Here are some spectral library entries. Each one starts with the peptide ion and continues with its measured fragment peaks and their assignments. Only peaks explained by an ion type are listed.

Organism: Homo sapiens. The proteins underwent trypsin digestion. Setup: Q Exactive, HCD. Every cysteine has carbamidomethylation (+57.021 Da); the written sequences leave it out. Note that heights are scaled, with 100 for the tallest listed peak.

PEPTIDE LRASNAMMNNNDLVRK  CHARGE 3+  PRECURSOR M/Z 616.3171
[
{104.0530, 70} [Imm-M]
{129.1021, 5} [y1-18]
{229.0924, 4} [internal NN]
{246.0901, 5} [internal MN]
{298.6604, 7} [b6-17^2+]
{303.2133, 9} [y2]
{307.1738, 7} [b6^2+]
{402.2814, 8} [y3]
{429.7422, 6} [y7^2+]
{478.2505, 4} [y8-17^2+]
{486.7636, 7} [y8^2+]
{515.3654, 18} [y4]
{542.3032, 20} [b5]
{552.2825, 5} [y9^2+]
{585.3453, 22} [a6]
{610.6401, 12} [prec-17^3+]
{613.3397, 100} [b6]
{630.3918, 21} [y5]
{716.3856, 22} [a7]
{727.4142, 4} [y6-17]
{744.3791, 86} [b7]
{744.4349, 13} [y6]
{841.4526, 11} [y7-17]
{847.4255, 14} [a8]
{858.4769, 23} [y7]
{875.4200, 26} [b8]
{955.4930, 28} [y8-17]
{972.5195, 38} [y8]
{989.4629, 15} [b9]
{1086.5363, 17} [y9-17]
{1103.5634, 22} [y9]
]
P(correct): 99%

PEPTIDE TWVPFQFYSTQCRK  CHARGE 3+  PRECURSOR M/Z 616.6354
[
{101.0712, 9} [Imm-Q]
{120.0809, 19} [Imm-F]
{129.1022, 18} [y1-18]
{130.0863, 6} [y1-17]
{136.0755, 27} [Imm-Y]
{147.1126, 13} [y1]
{159.0916, 5} [Imm-W]
{169.1333, 4} [internal VP-28]
{197.1283, 6} [internal VP]
{217.1335, 28} [internal PF-28]
{245.1285, 21} [internal PF]
{260.1392, 79} [a2]
{276.1339, 10} [internal FQ]
{288.1340, 100} [b2]
{373.1866, 30} [internal PFQ]
{387.2024, 6} [b3]
{463.2437, 4} [y3]
{487.9033, 4} [y11^3+]
{520.2546, 10} [internal PFQF]
{545.2609, 4} [y8^2+]
{591.3006, 6} [y4]
{600.2852, 8} [y9-18^2+]
{600.7760, 13} [y9-17^2+]
{609.2893, 13} [y9^2+]
{682.8235, 17} [y10^2+]
{692.3496, 10} [y5]
{722.8388, 7} [y11-17^2+]
{731.3494, 94} [y11^2+]
{779.3814, 36} [y6]
{780.8835, 29} [y12^2+]
{942.4446, 40} [y7]
{1072.4806, 4} [y8-17]
{1089.5094, 47} [y8]
{1200.5461, 7} [y9-17]
{1217.5715, 29} [y9]
{1364.6389, 15} [y10]
]
P(correct): 99%

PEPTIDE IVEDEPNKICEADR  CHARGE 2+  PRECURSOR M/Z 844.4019
[
{102.0555, 2} [Imm-E]
{175.1189, 23} [y1]
{185.1648, 40} [a2]
{212.1028, 5} [internal PN]
{213.1597, 30} [b2]
{227.0657, 3} [internal ED-18]
{229.1184, 3} [internal VE]
{245.0769, 7} [internal ED]
{290.1457, 3} [y2]
{340.1979, 10} [internal PNK]
{342.2020, 7} [b3]
{344.1446, 5} [internal VED]
{356.1094, 4} [internal EDE-18]
{361.1828, 9} [y3]
{374.1192, 7} [internal EDE]
{457.2287, 13} [b4]
{473.1872, 6} [internal VEDE]
{490.2255, 5} [y4]
{503.2431, 2} [y8^2+]
{543.2546, 3} [y9-17^2+]
{551.7684, 28} [y9^2+]
{558.2775, 4} [a5]
{586.2715, 6} [b5]
{607.2846, 26} [y10-18^2+]
{616.2896, 12} [y10^2+]
{650.2548, 28} [y5]
{665.2917, 2} [y11-17^2+]
{673.8031, 15} [y11^2+]
{729.3184, 12} [y12-18^2+]
{738.3235, 40} [y12^2+]
{742.3543, 2} [internal PNKICE]
{763.3386, 24} [y6]
{778.8538, 2} [y13-18^2+]
{787.8578, 29} [y13^2+]
{835.3913, 9} [prec-18^2+]
{891.4333, 9} [y7]
{925.4596, 2} [b8]
{1005.4767, 8} [y8]
{1020.5346, 2} [b9-18]
{1038.5459, 6} [b9]
{1085.5051, 7} [y9-17]
{1102.5289, 100} [y9]
{1213.5662, 3} [y10-18]
{1231.5731, 17} [y10]
{1327.6271, 2} [b11]
{1328.5975, 3} [y11-18]
{1329.5791, 4} [y11-17]
{1346.6000, 20} [y11]
{1457.6337, 6} [y12-18]
{1475.6421, 31} [y12]
{1513.6796, 7} [b13]
{1574.7021, 2} [y13]
]
P(correct): 99%

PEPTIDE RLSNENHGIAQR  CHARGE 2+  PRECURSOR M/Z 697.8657
[
{112.0870, 4} [Imm-R-17]
{157.1079, 4} [y1-18]
{175.1187, 21} [y1]
{286.1498, 3} [y2-17]
{374.2144, 3} [y3]
{454.7195, 10} [b8^2+]
{511.2605, 4} [b9^2+]
{544.3185, 5} [y5]
{546.7789, 5} [b10^2+]
{600.3079, 6} [b5]
{610.8104, 4} [b11^2+]
{619.8134, 5} [y11^2+]
{681.3797, 3} [y6]
{688.8579, 17} [prec-18^2+]
{689.3516, 100} [prec-17^2+]
{714.3499, 3} [b6]
{795.4205, 9} [y7]
{851.4083, 6} [b7]
{924.4626, 3} [y8]
{993.5184, 4} [a9]
{1021.5083, 5} [b9]
{1092.5486, 4} [b10]
{1125.5360, 5} [y10]
{1220.6085, 11} [b11]
{1238.6239, 10} [y11]
]
P(correct): 99%

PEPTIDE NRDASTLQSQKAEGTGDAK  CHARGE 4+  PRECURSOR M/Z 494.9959
[
{101.0711, 24} [Imm-Q]
{129.1021, 83} [y1-18]
{130.0860, 25} [y1-17]
{147.1125, 46} [y1]
{187.1437, 8} [internal TL-28]
{198.0871, 8} [internal QS-18]
{215.1388, 8} [internal TL]
{216.0974, 15} [internal QS]
{218.1496, 64} [y2]
{314.1454, 10} [b6-18^2+]
{386.1777, 13} [b3]
{390.1971, 9} [y4]
{438.7266, 9} [y9^2+]
{457.2144, 23} [b4]
{526.2315, 27} [b5-18]
{544.2440, 19} [b5]
{546.2690, 38} [y11^2+]
{548.2655, 27} [y6]
{601.7867, 54} [y12-17^2+]
{610.2997, 19} [y12^2+]
{617.2990, 23} [a6]
{627.2823, 66} [b6-18]
{645.2931, 100} [b6]
{659.2966, 12} [y7-18]
{666.8391, 9} [y13^2+]
{677.3080, 21} [y7]
{748.3452, 43} [y8]
{758.3770, 22} [b7]
{876.4398, 21} [y9]
]
P(correct): 99%